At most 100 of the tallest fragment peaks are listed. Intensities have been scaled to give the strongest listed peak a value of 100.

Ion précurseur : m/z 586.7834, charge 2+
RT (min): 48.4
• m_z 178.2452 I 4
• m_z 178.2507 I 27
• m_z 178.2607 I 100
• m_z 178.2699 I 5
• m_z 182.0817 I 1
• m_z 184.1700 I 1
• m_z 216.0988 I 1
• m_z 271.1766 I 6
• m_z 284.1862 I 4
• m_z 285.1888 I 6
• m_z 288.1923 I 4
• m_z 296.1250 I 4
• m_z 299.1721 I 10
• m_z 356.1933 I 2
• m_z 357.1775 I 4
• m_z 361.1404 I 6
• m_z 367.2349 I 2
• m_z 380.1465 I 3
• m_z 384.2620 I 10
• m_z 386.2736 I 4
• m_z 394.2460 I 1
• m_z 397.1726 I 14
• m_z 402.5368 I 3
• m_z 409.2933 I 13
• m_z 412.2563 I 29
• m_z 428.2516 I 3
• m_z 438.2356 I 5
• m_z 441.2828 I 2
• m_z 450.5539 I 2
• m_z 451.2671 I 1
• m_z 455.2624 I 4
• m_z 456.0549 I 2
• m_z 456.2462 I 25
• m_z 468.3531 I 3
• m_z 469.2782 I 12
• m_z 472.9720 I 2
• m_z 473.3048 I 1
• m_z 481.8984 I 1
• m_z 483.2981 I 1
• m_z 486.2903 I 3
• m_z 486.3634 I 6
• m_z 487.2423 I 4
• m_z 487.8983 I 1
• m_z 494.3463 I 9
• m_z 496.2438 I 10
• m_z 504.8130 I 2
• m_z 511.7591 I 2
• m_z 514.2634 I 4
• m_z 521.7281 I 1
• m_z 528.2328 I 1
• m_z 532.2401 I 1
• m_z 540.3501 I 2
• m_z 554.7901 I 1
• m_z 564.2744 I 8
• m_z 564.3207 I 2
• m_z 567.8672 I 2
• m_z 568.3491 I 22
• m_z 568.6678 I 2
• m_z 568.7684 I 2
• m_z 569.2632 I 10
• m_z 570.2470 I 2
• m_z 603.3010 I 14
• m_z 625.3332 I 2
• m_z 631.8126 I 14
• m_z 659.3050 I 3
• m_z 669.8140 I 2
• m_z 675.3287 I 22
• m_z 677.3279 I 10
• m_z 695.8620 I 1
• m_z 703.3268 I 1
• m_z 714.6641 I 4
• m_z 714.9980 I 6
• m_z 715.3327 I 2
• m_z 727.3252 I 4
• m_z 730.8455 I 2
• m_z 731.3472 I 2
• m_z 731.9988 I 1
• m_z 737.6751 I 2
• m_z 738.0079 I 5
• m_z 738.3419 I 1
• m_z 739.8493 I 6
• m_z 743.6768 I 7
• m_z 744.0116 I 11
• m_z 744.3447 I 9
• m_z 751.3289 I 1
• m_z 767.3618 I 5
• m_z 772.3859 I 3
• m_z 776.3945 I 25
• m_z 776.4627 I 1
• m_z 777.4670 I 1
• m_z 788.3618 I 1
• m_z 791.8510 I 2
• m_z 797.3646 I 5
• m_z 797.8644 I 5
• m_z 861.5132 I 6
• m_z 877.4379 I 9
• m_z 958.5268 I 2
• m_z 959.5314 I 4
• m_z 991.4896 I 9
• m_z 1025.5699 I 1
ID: DERIYVTNY
Assignment confidence: 99%
Lower-ranked matches: -
Theoretical neutral mass: 1171.5510 Da; Bonds covered: 6 of 8; Protein: Olfactomedin-like protein 2B (OLFML2B, Q68BL8)
Interpreted peaks: 182.0817 is y1, 296.1250 is y2, 397.1726 is y3, 496.2438 is y4, 659.3050 is y5, 772.3859 is y6, 514.2634 is b4, 677.3279 is b5, 776.3945 is b6, 877.4379 is b7, 991.4896 is b8, 380.1465 is y3-NH3, 487.2423 is b8-H2O^2+

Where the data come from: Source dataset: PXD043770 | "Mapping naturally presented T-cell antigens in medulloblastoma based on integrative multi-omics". Sample: Homo sapiens. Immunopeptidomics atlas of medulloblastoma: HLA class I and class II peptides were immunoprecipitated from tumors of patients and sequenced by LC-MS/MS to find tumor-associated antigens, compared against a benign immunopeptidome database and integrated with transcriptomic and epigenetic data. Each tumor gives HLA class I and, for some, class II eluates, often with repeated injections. Enzyme: none (no digestion step). The measurements used Orbitrap Fusion Lumos as the mass spectrometer and CID for fragmentation.